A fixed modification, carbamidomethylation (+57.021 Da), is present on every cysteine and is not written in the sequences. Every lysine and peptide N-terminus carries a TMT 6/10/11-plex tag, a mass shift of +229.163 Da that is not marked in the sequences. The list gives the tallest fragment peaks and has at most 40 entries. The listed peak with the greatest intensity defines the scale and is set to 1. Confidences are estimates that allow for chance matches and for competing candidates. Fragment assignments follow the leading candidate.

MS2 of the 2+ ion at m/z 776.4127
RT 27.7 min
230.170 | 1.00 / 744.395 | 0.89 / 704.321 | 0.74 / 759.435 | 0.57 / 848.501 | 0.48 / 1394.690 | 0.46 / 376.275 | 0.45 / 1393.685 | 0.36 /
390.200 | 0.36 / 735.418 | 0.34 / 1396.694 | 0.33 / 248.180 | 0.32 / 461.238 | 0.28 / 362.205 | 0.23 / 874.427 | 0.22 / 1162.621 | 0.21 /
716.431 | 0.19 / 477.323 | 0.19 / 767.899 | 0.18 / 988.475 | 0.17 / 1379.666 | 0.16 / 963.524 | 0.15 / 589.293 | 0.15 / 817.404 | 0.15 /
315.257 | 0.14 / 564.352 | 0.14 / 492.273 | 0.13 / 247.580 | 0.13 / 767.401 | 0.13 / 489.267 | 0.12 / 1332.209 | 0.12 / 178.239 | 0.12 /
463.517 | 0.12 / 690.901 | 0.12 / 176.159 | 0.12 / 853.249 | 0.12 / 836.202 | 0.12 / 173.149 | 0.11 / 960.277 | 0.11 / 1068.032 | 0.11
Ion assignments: {"whole tag": 230.170, "a1": 362.205, "y1": 376.275, "b1": 390.200, "b2": 461.238, "y2": 477.323, "y3": 564.352, "b3": 589.293, "b4": 704.321, "y5": 735.418, "precursor-H2O²⁺": 767.401, "precursor-NH3²⁺": 767.899, "b5": 817.404, "y6": 848.501, "b6": 874.427, "y7": 963.524, "b7": 988.475, "y9": 1162.621}
Top hit: CAQDLGNSTK
ID confidence: 99%
Observed mass: 1550.811 Da; Order not shown by the fragments: none

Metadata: The sample is from Felis catus. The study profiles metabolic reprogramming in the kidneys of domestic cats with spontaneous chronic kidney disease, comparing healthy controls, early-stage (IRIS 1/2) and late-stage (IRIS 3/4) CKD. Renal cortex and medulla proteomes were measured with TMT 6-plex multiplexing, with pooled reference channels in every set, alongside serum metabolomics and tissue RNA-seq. Sample details: material: kidney cortex. Protease for the digest: trypsin. Mass spectrometer: Orbitrap Fusion Lumos.